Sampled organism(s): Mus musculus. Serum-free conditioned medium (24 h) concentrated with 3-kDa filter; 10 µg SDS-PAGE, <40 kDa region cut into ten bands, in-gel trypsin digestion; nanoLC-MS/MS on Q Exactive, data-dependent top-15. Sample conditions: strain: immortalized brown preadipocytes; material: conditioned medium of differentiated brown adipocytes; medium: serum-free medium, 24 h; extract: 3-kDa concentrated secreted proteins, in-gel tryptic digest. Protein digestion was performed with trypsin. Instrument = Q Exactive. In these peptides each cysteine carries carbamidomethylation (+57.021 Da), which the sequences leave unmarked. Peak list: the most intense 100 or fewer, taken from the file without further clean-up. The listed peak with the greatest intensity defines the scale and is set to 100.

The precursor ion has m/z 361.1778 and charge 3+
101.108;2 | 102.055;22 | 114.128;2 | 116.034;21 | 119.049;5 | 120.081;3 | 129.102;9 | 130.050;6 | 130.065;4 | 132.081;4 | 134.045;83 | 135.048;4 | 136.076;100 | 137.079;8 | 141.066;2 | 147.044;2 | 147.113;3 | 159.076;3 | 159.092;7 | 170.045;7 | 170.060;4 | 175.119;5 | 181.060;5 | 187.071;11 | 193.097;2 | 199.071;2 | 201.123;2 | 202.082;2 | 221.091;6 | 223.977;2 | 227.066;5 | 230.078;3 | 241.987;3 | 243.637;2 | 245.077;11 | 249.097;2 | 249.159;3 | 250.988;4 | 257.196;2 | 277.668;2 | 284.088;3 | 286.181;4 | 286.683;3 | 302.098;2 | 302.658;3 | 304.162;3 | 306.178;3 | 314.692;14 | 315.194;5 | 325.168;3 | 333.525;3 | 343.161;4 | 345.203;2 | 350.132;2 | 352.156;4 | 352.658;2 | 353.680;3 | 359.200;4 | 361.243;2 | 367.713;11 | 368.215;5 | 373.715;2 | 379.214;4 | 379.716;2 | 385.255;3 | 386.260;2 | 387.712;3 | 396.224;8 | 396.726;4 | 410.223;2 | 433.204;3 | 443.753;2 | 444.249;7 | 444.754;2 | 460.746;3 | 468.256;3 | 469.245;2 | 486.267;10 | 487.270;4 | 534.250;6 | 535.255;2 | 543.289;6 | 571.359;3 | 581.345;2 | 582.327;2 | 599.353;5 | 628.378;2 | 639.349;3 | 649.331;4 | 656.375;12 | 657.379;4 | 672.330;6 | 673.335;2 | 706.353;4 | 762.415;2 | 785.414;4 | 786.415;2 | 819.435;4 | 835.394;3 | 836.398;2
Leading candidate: KKNDIYGED 99%
Mods: none; Calculated mass: 1080.5088 Da; Source protein: Rab GDP dissociation inhibitor beta (Gdi2, Q61598); Protein positions: 437-445; Organism: Mus musculus; Observed mass: 1080.512 Da
Annotation:
* 134.045 = y1
* 257.196 = b2
* 129.102 = b2(2+)
* 486.267 = b4
* 243.637 = b4(2+)
* 599.353 = b5
* 762.415 = b6
* 819.435 = b7
* 410.223 = b7(2+)
* 116.034 = y1-18
* 245.077 = y2-18
* 302.098 = y3-18
* 468.256 = b4-18
* 469.245 = b4-17
* 581.345 = b5-18
* 582.327 = b5-17
* 101.108 = a1
* 571.359 = a5
* 159.076 = GE-28 internal
* 187.071 = GE internal
* 193.097 = YG-28 internal
* 202.082 = ND-28 internal
* 221.091 = YG internal
* 230.078 = ND internal
* 343.161 = NDI internal
* 350.132 = YGE internal
* 102.055 = imm(E)
* 136.076 = imm(Y)
* 135.048 = y1 13C
* 137.079 = imm(Y) 13C
* 487.270 = b4 13C